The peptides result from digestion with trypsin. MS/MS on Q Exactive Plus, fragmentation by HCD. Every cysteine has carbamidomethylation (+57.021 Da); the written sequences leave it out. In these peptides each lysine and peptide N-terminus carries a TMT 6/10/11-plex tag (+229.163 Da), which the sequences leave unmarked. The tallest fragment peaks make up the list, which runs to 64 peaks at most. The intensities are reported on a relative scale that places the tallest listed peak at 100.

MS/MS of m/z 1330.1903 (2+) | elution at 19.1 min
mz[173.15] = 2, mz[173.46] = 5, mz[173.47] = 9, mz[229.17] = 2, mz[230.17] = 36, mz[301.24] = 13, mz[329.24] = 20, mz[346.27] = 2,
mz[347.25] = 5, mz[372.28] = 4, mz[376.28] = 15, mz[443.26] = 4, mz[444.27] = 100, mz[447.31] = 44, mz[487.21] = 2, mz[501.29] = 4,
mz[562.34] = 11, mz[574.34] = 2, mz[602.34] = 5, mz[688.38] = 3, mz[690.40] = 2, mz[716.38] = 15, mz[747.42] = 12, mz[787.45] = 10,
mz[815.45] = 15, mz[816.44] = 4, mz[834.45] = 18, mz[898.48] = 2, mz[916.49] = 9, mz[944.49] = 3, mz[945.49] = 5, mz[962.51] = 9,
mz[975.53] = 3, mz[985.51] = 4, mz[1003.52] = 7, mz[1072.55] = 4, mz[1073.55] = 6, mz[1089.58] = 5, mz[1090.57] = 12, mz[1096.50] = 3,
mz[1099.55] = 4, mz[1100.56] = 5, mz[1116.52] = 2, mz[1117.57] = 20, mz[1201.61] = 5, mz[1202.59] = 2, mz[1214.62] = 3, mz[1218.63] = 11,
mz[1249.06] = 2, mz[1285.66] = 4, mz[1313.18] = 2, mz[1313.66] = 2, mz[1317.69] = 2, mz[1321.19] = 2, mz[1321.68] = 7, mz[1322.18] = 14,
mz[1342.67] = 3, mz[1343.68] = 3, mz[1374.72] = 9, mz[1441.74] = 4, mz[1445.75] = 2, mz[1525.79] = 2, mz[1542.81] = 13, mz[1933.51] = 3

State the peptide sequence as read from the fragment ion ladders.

Precursor neutral mass is 2658.366 Da (m/z 1330.1903, charge state 2+).

y-ion series, C-terminus onward, starting at 19.018 (water plus a proton):
y1 376.28: +357.26 = K(+229.16)
y2 447.31: +71.03 = A
y3 562.34: +115.03 = D
y4 690.40: +128.06 = Q
y5 747.42: +57.02 = G
y6 834.45: +87.03 = S
y7 962.51: +128.06 = Q
y8 1090.57: +128.06 = Q
y9 1218.63: +128.06 = Q
y10 1317.69: +99.06 = V
y11 1374.72: +57.03 = G
y12 1445.75: +71.03 = A
y13 1542.81: +97.06 = P
Intact peptide (MH+) less the final y ion: 1116.56 = residues left unassigned

From a start of one proton (1.007), the b ions read from the N-terminal end:
b1 329.24: +328.23 = V with the terminal +229.16
b2 444.27: +115.03 = a mass that would fit D
b3 501.29: +57.02 = G
b4 602.34: +101.05 = T
b5 716.38: +114.04 = N
b6 815.45: +99.07 = V
b7 916.49: +101.04 = T
b8 1003.52: +87.03 = S
b9 1117.57: +114.05 = N
b10 1214.62: +97.05 = P
b11 1285.66: +71.04 = A
b12 1342.67: +57.01 = G
b13 1441.74: +99.07 = V

Together the steps give V<115.03>GTNVTSNPAGVQQQSGQDAK, with each open stretch written as its mass.

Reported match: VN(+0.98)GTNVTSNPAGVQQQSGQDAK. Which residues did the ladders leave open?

115.03 Da is N(+0.98), whose residues add up to 115.027.
Peptide mass: 2658.361 Da (calculated).

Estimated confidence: secure, 99%
Fragment annotation: b2 (444.27), y2 (447.31), tag ion (230.17), b9 (1117.57), b1 (329.24), y6 (834.45), b6 (815.45), y1 (376.28), b5 (716.38), prec-NH3 2+ iso1 (1322.18), y13 (1542.81), a1 (301.24), y5 (747.42), y8 (1090.57), y9 (1218.63), y3 (562.34), a6 (787.45), y11 (1374.72), y7 (962.51), b7 (916.49), prec-NH3 2+ (1321.68), b8 (1003.52), y8-NH3 (1073.55), y9-NH3 (1201.61), y7-NH3 (945.49), b4 (602.34), a9 (1089.58), b9-H2O iso1 (1100.56), y6-H2O (816.44), b11 (1285.66), b8-H2O (985.51), b9-H2O (1099.55), y8-H2O (1072.55), b3 (501.29), b13 (1441.74), a5 (688.38), b12 iso1 (1343.68), a8 (975.53), b12 (1342.67), b10 (1214.62), y7-H2O (944.49), y4 (690.40), y13-NH3 (1525.79), b7-H2O (898.48), prec-H2O 2+ (1321.19), a4 (574.34), y10 (1317.69), y12 (1445.75)